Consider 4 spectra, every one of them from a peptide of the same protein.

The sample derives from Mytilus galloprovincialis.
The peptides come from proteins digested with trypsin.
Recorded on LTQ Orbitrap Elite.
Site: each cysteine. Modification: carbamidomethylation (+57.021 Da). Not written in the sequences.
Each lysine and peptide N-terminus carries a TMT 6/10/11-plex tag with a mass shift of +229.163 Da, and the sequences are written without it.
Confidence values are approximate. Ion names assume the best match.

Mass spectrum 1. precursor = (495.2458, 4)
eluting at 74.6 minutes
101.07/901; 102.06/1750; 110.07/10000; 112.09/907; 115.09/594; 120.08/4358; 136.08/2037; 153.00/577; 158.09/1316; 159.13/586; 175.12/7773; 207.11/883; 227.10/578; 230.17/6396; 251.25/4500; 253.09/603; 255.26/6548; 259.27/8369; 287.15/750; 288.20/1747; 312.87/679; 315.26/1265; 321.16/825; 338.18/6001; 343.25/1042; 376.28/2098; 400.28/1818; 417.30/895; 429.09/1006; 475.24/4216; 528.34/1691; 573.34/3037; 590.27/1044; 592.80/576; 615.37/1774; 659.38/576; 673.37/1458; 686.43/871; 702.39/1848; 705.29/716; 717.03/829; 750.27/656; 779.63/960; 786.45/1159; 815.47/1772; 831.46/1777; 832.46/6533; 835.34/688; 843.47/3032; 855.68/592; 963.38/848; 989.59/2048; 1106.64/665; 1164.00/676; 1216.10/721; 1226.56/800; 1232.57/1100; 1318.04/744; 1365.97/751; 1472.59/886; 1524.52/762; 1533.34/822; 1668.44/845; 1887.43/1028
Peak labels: {"immonium Q": 101.07, "immonium E": 102.06, "immonium H": 110.07, "immonium R-NH3": 112.09, "immonium F": 120.08, "immonium Y": 136.08, "y1-NH3": 158.09, "y1": 175.12, "cleaved tag": 230.17, "a1": 315.26, "y2-NH3": 321.16, "y2": 338.18, "b1": 343.25, "b2": 400.28, "y3": 475.24, "b3": 528.34, "y4": 590.27, "b4": 615.37, "y5": 705.29, "y7": 963.38}
What it could be: {"IGQSFRPEEDDHYR": "98%"}

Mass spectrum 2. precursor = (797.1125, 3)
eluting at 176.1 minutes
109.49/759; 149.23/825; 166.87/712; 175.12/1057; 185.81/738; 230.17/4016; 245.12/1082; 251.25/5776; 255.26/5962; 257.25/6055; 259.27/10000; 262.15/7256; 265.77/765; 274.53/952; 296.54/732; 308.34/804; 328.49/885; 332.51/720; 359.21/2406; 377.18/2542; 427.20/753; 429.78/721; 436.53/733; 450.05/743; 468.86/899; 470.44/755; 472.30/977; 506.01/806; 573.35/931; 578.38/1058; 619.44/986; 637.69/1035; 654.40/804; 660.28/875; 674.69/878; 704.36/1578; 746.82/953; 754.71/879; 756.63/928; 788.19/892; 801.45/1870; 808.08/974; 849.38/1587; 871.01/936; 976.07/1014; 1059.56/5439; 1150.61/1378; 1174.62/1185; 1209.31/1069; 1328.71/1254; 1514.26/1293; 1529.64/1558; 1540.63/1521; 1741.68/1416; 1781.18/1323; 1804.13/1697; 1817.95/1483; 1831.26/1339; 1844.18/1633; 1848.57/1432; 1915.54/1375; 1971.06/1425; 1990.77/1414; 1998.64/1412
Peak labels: {"y1": 175.12, "cleaved tag": 230.17, "y2-NH3": 245.12, "y2": 262.15, "b1": 359.21, "y3": 377.18, "b2": 472.30, "b3": 573.35, "b4-H2O": 654.40, "y6": 704.36, "b5": 801.45, "y9": 1059.56}
What it could be: {"EITVEKGDILEVLDDSR": "99%"}

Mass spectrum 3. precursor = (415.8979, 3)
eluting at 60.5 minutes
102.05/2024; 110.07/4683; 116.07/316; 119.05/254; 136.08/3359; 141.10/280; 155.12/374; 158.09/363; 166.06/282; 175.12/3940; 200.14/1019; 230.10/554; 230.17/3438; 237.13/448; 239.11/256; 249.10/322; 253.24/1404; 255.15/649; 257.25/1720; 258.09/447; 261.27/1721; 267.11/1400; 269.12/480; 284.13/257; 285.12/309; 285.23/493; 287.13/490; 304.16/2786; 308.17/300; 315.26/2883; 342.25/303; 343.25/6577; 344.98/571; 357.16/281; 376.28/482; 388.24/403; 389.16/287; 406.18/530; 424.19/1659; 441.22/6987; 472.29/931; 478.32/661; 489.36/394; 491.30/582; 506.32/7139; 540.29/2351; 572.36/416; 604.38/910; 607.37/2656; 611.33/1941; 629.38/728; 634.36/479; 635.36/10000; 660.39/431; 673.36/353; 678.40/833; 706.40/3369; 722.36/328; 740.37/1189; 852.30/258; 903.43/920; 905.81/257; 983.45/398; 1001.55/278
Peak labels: {"immonium E": 102.05, "immonium H": 110.07, "immonium Y": 136.08, "y1-NH3": 158.09, "y1": 175.12, "cleaved tag": 230.17, "int(VH)": 237.13, "int(HE-CO)": 239.11, "int(HE-H2O)": 249.10, "int(HE)": 267.11, "y2-NH3": 287.13, "y2": 304.16, "int(AVH)": 308.17, "a1": 315.26, "b1": 343.25, "y3-NH3": 424.19, "y3": 441.22, "a2": 478.32, "b2": 506.32, "y4": 540.29, "a3": 607.37, "y5": 611.33, "b3": 635.36, "a4": 678.40, "b4": 706.40, "y6-H2O": 722.36, "y6": 740.37, "y7": 903.43}
What it could be: {"IYEAVHER": "99%"}

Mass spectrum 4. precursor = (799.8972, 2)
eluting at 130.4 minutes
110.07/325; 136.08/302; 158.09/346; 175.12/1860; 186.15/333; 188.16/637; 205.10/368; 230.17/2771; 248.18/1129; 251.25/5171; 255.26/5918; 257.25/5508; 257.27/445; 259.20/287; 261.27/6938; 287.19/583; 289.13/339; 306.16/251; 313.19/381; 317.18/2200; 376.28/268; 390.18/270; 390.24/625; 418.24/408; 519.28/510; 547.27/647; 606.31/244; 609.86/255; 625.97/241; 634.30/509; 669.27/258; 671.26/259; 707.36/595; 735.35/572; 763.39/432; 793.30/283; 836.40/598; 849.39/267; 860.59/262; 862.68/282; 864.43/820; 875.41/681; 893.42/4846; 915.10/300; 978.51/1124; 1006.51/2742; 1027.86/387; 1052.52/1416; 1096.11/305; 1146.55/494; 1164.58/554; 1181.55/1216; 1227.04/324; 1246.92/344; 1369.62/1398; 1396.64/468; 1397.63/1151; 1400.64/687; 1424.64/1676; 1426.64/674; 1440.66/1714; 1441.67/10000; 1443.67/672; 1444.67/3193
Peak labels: {"y1-NH3": 158.09, "y1": 175.12, "cleaved tag": 230.17, "a1": 259.20, "b1": 287.19, "y2-NH3": 289.13, "y2": 306.16, "y3-NH3": 390.18, "a2": 390.24, "b2": 418.24, "a3": 519.28, "b3": 547.27, "a4": 606.31, "b4": 634.30, "a5": 707.36, "b5": 735.35, "y6": 763.39, "b6": 836.40, "y7": 864.43, "b7-H2O": 875.41, "b7": 893.42, "a8": 978.51, "b8": 1006.51, "y9": 1052.52, "y10": 1181.55}
What it could be: {"GMESTTGIWTMR": "99%"}

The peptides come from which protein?
Epidermal growth factor receptor kinase substrate 8 (MGAL_10B049922, A0A8B6GM96).

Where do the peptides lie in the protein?
GMESTTGIWTMR (82-93), IGQSFRPEEDDHYR (485-498), IYEAVHER (565-572), EITVEKGDILEVLDDSR (579-595).

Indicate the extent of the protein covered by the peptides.
51 of 988 residues (5%).